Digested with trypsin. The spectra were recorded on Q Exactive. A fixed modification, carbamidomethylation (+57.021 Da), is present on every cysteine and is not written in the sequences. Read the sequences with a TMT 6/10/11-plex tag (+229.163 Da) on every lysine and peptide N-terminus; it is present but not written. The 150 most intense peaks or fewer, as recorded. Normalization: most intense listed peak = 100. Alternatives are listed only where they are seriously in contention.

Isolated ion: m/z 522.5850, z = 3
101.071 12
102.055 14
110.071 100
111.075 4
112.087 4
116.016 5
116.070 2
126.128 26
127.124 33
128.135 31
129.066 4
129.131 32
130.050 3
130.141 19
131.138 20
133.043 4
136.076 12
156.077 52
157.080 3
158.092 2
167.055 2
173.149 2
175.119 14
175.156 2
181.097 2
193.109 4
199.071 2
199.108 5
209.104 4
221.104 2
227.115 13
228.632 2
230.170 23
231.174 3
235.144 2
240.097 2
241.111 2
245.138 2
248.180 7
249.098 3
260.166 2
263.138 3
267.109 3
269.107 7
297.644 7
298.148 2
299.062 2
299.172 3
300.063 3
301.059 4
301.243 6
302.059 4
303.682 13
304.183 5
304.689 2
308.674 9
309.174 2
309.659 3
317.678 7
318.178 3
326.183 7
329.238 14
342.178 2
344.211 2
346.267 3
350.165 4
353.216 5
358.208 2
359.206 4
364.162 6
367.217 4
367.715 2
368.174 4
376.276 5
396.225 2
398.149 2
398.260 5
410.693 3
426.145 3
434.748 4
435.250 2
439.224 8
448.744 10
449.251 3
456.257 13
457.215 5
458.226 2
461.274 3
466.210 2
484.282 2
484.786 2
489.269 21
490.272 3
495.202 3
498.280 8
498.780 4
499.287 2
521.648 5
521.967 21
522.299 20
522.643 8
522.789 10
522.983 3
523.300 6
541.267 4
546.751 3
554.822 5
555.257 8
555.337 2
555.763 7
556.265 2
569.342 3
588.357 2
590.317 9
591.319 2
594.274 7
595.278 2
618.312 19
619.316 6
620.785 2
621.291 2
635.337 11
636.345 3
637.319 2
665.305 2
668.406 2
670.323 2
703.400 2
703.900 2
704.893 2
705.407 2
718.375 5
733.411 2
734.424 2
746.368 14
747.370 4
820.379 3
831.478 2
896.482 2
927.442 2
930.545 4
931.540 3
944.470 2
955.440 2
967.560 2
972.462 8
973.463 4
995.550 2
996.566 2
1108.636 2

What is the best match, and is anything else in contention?
VCEQPEHMVAH, high, 99%

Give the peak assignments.
immonium Q (101.071) | immonium E (102.055) | immonium H (110.071) | immonium H iso1 (111.075) | reporter ion (126.128) | reporter ion (127.124) | reporter ion (128.135) | reporter ion (129.131) | reporter ion (130.141) | reporter ion (131.138) | immonium C(cam) (133.043) | y1 (156.077) | y1 iso1 (157.080) | y2-H2O (209.104) | y2 (227.115) | intact tag (230.170) | intact tag iso1 (231.174) | internal HM-CO (241.111) | internal EH-H2O (249.098) | internal EH (267.109) | internal HM (269.107) | y5++ (297.644) | y5++ iso1 (298.148) | a1 (301.243) | y3 (326.183) | b1 (329.238) | internal PEH (364.162) | internal HMV (368.174) | internal EHM (398.149) | y7++ (410.693) | y4 (457.215) | a2 (461.274) | y8-NH3++ (466.210) | b2 (489.269) | b2 iso1 (490.272) | internal PEHM (495.202) | b7-NH3++ (546.751) | b7++ (555.257) | b7++ iso1 (555.763) | b7++ iso2 (556.265) | a3 (590.317) | a3 iso1 (591.319) | y5 (594.274) | y5 iso1 (595.278) | b3 (618.312) | b3 iso1 (619.316) | b8++ (620.785) | b8++ iso1 (621.291) | internal PEHMVA (665.305) | b9++ (670.323) | a4 (718.375) | b4 (746.368) | b4 iso1 (747.370) | y7 (820.379) | a6 (944.470) | b6-NH3 (955.440) | b6 (972.462) | b6 iso1 (973.463)

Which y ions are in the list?
y1, y2, y3, y4, y5 and y7.

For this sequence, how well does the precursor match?
From the calculated m/z, 522.5849, an error of +0.2 ppm follows.